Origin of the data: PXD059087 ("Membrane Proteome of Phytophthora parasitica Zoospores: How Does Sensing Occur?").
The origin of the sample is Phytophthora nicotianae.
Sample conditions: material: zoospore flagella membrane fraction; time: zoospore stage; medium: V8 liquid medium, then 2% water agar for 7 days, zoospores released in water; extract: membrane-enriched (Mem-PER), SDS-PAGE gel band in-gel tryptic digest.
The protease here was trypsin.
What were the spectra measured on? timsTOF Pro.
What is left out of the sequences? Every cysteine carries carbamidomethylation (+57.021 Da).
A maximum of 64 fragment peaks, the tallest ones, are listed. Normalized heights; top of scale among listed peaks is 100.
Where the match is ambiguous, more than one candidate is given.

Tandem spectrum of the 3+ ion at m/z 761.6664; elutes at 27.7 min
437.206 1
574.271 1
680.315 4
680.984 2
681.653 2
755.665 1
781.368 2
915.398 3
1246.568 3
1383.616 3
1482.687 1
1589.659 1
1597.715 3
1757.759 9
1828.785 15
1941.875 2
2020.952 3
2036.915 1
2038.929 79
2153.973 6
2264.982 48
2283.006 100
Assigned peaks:
781.368 y6
1246.568 y10
1383.616 y11
1482.687 y12
1597.715 y13
1757.759 y14
1828.785 y15
1941.875 y16
2038.929 y17
680.315 y17^3
2153.973 y18
1589.659 b14
437.206 b4-18
755.665 prec-18^3
2283.006 prec
Best candidate: EDPIACDVHVNDHSWFGER
Conf.: 99%
Chemical formula: C98H139N29O33S
Monoisotopic mass: 2281.9811 Da
Backbone bonds with an ion: 11 of 18
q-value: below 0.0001